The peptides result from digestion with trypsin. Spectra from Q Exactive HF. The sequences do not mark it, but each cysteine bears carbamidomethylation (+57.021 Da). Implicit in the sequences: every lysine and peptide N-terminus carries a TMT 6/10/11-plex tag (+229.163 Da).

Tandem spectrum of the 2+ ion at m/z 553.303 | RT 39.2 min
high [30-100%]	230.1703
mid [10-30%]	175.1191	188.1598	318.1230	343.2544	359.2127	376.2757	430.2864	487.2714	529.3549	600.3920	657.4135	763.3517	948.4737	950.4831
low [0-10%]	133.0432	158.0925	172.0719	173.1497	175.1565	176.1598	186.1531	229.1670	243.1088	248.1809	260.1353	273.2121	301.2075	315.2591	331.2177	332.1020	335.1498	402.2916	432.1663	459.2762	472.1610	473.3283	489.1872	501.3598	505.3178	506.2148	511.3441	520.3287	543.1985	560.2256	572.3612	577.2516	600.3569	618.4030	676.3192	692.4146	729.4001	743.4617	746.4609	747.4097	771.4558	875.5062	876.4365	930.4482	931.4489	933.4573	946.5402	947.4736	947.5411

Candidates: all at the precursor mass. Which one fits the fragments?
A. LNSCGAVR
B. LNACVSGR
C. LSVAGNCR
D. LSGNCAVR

Select C (LSVAGNCR). b and y ions matched: 3 for A, 3 for B, 12 for C and 5 for D.

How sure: almost certain
Fragment assignments: y1 +R at 175.1191 | y2 +C at 335.1498 | y4 +GN at 506.2148 | y5 +A at 577.2516 | y6 +V at 676.3192 | y7 +S at 763.3517 | b1 +L at 343.2544 | b2 +S at 430.2864 | b3 +V at 529.3549 | b4 +A at 600.3920 | b5 +G at 657.4135 | b6 +N at 771.4558 | y1-NH3 at 158.0925 | y2-NH3 at 318.1230 | y3-NH3 at 432.1663 | y4-NH3 at 489.1872 | y5-NH3 at 560.2256 | b3-H2O at 511.3441 | a1 at 315.2591 | a2 at 402.2916 | a3 at 501.3598 | a6 at 743.4617 | int. AGN at 243.1088 | int. GNC at 332.1020 | imm. C(cam) at 133.0432 | whole tag at 230.1703